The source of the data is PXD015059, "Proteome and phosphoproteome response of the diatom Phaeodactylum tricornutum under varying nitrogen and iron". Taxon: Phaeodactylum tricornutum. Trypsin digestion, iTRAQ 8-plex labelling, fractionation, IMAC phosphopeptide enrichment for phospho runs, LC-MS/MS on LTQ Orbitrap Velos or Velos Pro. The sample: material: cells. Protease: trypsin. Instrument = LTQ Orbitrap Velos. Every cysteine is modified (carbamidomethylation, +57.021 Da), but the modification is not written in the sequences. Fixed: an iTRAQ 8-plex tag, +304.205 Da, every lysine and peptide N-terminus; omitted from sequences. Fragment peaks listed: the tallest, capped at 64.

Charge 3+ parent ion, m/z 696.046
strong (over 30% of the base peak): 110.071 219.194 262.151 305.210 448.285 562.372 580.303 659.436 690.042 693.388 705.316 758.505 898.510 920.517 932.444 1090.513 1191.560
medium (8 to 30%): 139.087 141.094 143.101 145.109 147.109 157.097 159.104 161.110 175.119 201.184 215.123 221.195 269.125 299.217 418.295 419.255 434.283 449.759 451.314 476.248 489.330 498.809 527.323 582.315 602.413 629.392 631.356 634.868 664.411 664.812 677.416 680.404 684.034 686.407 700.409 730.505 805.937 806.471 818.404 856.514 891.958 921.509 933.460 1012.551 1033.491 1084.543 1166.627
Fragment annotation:
| m/z | ion |
|---|---|
| 175.119 | y1 |
| 262.151 | y2 |
| 476.248 | y4 |
| 705.316 | y7 |
| 818.404 | y8 |
| 932.444 | y10 |
| 1033.491 | y11 |
| 1090.513 | y12 |
| 1191.560 | y13 |
| 664.812 | y14++ |
| 418.295 | b1 |
| 489.330 | b2 |
| 602.413 | b3 |
| 659.436 | b4 |
| 758.505 | b5 |
| 448.285 | b6++ |
| 498.809 | b7++ |
| 527.323 | b8++ |
| 634.868 | b11++ |
| 805.937 | b15++ |
| 690.042 | p-H2O+++ |
| 157.097 | int(GV) |
| 110.071 | H immonium |
| 305.210 | cleaved tag |
Sequence: IALGVHTGTGGLGGDVDSR [0.99]
Mods: only the fixed ones
Matched intensity: 54%
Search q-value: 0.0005
Protein: SKI-interacting protein SKIP SNW domain-containing protein (PHATRDRAFT_26061, B7FTX4)
Order not shown by the fragments: G13-D15, V16-D17